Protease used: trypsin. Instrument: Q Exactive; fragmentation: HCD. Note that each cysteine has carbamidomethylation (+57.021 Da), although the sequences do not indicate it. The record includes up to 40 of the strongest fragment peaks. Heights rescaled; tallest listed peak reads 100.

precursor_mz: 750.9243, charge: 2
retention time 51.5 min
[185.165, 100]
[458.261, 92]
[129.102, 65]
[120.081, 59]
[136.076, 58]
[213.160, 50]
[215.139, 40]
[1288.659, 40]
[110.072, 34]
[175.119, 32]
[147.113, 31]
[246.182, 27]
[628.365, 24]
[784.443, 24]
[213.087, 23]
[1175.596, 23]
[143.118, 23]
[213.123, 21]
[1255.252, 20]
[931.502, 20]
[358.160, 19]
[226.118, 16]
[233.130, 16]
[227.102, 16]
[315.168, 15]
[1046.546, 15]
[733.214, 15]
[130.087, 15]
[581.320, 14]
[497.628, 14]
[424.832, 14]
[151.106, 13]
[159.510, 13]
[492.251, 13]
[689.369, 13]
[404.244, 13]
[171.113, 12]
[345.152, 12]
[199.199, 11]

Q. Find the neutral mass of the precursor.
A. It comes to 1499.834 Da, via (m/z − 1.00728) × 2.

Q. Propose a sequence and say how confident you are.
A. IVIEDFGVGIPDVK [confident]

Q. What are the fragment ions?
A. {"immonium F": 120.08, "y1-H2O": 129.10, "y1-NH3": 130.09, "internal GI-CO": 143.12, "y1": 147.11, "internal GI": 171.11, "a2": 185.17, "internal PD": 213.09, "b2": 213.16, "y2": 246.18, "internal IED": 358.16, "y4": 458.26, "y6": 628.37, "y10": 1046.55, "y11": 1175.60}

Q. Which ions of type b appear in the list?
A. b2.

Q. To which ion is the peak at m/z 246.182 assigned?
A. At m/z 246.182: y2, corresponding to the last 2 residues (VK), charge 1+.

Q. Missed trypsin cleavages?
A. Zero.

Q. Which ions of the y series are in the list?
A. y1, y2, y4, y6, y10 and y11.